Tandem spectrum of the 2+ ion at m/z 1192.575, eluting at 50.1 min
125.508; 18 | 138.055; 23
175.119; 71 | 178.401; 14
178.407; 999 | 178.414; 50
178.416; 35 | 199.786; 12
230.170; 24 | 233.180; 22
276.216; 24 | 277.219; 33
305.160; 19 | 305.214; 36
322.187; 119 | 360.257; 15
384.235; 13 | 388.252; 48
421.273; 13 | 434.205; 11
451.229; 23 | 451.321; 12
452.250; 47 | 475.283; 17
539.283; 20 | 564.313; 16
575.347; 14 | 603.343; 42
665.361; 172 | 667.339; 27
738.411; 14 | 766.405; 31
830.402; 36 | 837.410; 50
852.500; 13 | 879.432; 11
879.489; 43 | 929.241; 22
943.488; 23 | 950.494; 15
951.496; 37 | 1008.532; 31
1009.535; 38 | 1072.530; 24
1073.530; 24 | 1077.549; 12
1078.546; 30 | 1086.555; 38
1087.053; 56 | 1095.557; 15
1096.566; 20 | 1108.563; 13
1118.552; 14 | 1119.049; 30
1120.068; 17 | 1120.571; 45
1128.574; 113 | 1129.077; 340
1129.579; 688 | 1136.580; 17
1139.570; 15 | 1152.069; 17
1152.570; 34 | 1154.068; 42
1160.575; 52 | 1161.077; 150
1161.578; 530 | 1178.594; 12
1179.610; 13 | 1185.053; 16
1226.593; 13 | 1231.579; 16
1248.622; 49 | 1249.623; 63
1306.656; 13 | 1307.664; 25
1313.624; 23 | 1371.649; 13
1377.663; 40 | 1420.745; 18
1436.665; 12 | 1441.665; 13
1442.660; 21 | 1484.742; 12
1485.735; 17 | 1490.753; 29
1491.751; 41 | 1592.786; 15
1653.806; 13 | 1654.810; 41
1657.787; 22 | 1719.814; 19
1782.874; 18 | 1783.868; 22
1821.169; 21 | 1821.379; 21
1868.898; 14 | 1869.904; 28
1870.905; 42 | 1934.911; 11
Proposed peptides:
* (+304.21)-M(+15.99)SQYLESM(+15.99)QIGDTIEFR (fairly confident)
PTMs: a TMTpro tag on the N-terminus, oxidation on M1 and oxidation on M8
Formula: C96[13C]7H163N23[15N]2O35S2
Matched intensity: 25%
Bonds covered: 14 of 16
Protein: NADH-cytochrome b5 reductase 3 (CYB5R3, P00387)
Location: 127-143
Species: Homo sapiens
Fragment assignments: {"y1+": 175.119, "y2-NH3+": 305.160, "cleaved tag": 305.214, "y2+": 322.187, "y3-NH3+": 434.205, "y3+": 451.229, "b1+": 452.250, "b2-CH4SO+": 475.283, "b2+": 539.283, "y4+": 564.313, "b3-CH4SO+": 603.343, "y5+": 665.361, "b3+": 667.339, "b4-CH4SO+": 766.405, "b4+": 830.402, "y7+": 837.410, "b5-CH4SO+": 879.489, "b5+": 943.488, "y8+": 950.494, "b6-CH4SO+": 1008.532, "b6-CH4SO+ iso1": 1009.535, "b6+": 1072.530, "b6+ iso1": 1073.530, "y9+": 1078.546, "b7-CH4SO+": 1095.557, "p-CH4SO++": 1160.575, "y11-CH4SO+": 1248.622, "y11-CH4SO+ iso1": 1249.623, "y12-CH4SO+": 1377.663, "y12+": 1441.665, "y12+ iso1": 1442.660, "y13-CH4SO+": 1490.753, "y13-CH4SO+ iso1": 1491.751, "y14-CH4SO+": 1653.806, "y16-CH4SO+": 1868.898, "y16-CH4SO+ iso1": 1869.904, "y16-CH4SO+ iso2": 1870.905}

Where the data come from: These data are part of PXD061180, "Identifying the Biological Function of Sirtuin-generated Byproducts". The sample was taken from Homo sapiens. Recorded for this sample: strain: HCT116; material: cell lysate; extract: soluble fraction after 48-58 °C heat gradient; multiplexed treatments: water control, O-acetyl-ADP-ribose, ADP-ribose, nicotinamide, NAD, AMP (1 mM each). Cleaved with trypsin. Instrument and fragmentation method: Orbitrap Fusion Lumos, HCD.